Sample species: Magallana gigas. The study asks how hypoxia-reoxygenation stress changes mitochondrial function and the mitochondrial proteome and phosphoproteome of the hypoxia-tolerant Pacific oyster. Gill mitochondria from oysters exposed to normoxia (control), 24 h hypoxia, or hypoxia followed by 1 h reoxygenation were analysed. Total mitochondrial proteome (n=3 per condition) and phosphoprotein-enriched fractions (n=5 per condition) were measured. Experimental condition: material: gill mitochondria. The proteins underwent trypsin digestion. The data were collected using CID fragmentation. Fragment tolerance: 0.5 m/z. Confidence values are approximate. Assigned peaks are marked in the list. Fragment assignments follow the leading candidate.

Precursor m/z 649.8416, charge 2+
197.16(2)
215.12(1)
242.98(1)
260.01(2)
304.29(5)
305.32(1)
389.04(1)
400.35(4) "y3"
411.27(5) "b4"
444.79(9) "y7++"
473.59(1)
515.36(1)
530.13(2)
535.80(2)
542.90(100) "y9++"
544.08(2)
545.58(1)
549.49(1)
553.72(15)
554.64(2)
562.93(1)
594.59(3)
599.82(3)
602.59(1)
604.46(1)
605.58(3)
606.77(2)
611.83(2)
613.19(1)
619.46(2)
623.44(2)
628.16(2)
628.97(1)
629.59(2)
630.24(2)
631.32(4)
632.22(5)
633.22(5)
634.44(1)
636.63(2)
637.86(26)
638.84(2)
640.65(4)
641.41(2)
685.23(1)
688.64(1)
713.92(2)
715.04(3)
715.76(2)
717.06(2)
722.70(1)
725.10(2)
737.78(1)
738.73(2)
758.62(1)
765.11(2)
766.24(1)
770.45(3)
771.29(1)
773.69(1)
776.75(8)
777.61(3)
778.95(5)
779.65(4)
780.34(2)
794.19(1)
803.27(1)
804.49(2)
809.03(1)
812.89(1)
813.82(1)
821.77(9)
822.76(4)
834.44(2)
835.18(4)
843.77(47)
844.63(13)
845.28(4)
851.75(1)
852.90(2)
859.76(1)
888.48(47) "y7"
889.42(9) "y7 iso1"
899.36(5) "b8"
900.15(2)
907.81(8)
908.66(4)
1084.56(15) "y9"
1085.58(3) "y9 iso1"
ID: TLPVPEFDPQR
Estimated confidence: good, 90%
Alternatives: none
Modifications: none | Calculated monoisotopic mass: 1297.6667 Da | Explained intensity: 42% | Bond coverage: 3 of 10 | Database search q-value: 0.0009 | Source protein: Aminopeptidase N (A0A8W8MFB7) | Position in protein: 189-199 | Measured neutral mass: 1297.669 Da | Stretches of unproven order: T1-L2, P3-V4, P5-D8, P9-R11